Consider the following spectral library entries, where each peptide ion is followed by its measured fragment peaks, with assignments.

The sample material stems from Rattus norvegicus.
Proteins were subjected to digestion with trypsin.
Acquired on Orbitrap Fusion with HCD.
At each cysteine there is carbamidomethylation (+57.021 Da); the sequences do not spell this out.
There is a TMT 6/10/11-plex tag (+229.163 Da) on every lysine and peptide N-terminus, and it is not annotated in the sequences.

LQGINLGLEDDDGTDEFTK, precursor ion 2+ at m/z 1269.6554
120.081 5 imm(F)
123.284 4
125.656 3
136.076 4
138.055 19
146.298 4
152.663 5
173.150 6
173.263 5
176.160 7
178.019 4
186.076 5
188.160 8
193.797 5
194.146 5
205.118 5
218.624 6
221.656 5
224.269 5
228.135 6 IN internal
230.171 100 whole tag
231.525 6
233.239 5
250.881 6
262.863 5
276.789 5
290.788 5
307.754 6
315.260 28 a1
343.255 43 b1
376.277 28 y1
410.737 5
443.320 10 a2
471.314 40 b2
477.325 22 y2
494.921 7
499.713 6
500.341 11 a3
505.596 6
528.336 35 b3
613.426 25 a4
624.393 16 y3
641.422 16 b4
727.469 10 a5
753.435 12 y4
755.463 27 b5
765.710 6
840.549 9 a6
868.546 9 b6
925.570 8 b7
1141.564 6 y8
Probability correct: 0.99

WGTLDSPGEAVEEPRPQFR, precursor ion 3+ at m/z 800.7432
120.081 7 imm(F)
143.118 8
155.081 18 PG internal
157.097 6
158.092 11 y1-NH3
159.091 14 imm(W)
173.149 6
175.119 39 y1
176.159 6
186.153 7
187.144 6
188.160 10
195.113 7
212.139 7
226.118 25 PQ internal
229.118 9 LD internal
230.170 100 whole tag
237.134 15
242.113 8 SPG internal
248.180 7
254.150 6
254.161 18 PR internal
256.129 10
284.124 33 PGE internal
305.161 5 y2-NH3
322.187 7 y2
355.161 26 PGEA internal
371.156 5 SPGE internal
373.188 11 PQF internal
376.276 8
388.255 17 a1
400.730 65 y6^2+
416.250 21 b1
473.271 17 b2
487.266 7
513.245 6
530.272 21 y4-NH3
546.324 11 a3
547.299 51 y4
556.308 11 b3-H2O
574.319 35 b3
598.346 8
614.825 13 y10^2+
644.351 29
659.407 7 a4
687.403 15 b4
740.420 16
756.383 9 y13^2+
756.885 11 y13^2+ isotope
758.430 7
783.425 46 y6-NH3
802.430 82 b5
861.466 8 a6
871.451 9 b6-H2O
889.461 28 b6
912.468 8 y7-NH3
998.505 7
1041.510 16 y8-NH3
1043.534 9 b8
1140.577 6 y9-NH3
1172.578 8 b9
1211.616 6 y10-NH3
1356.662 5
1397.681 6 y12-NH3
Probability correct: 0.99

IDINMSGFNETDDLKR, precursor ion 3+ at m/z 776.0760
120.081 27 imm(F)
157.134 4
158.092 4 y1-NH3
175.119 32 y1
176.160 5
186.153 5
188.160 8
201.123 19 DI-CO internal
228.134 5 IN internal
229.118 7 DI internal
230.170 100 whole tag
248.181 5
300.156 6
315.260 19 a1
323.235 37 y3^2+
343.162 9 DIN internal
343.255 19 b1
376.276 6
380.748 30 y4^2+
386.261 6
386.297 4
458.282 87 b2
471.349 5 LK internal
472.346 5
487.335 5
488.335 6
488.785 11 y6^2+
489.361 4
490.346 4
515.351 11 y2-NH3
543.371 7 a3
571.366 24 b3
602.362 4
603.362 5
606.370 4
628.435 8 y3-NH3
645.462 20 y3
657.414 8 a4
685.409 50 b4
713.920 4
743.462 6 y4-NH3
755.889 5 y11^2+
760.488 14 y4
778.441 6
778.942 7
788.454 6 a5
792.940 4
816.449 13 b5
821.411 4 y12^2+
858.489 5 y5-NH3
878.431 4 y13^2+
903.481 11 b6
960.502 18 b7
976.562 9 y6
992.987 6
1076.036 4
1079.575 5 a8
1084.546 4
1085.047 10
1105.605 5 y7
1107.569 5 b8
1219.647 8 y8
1423.736 6 y10
1510.769 6 y11
Probability correct: 0.99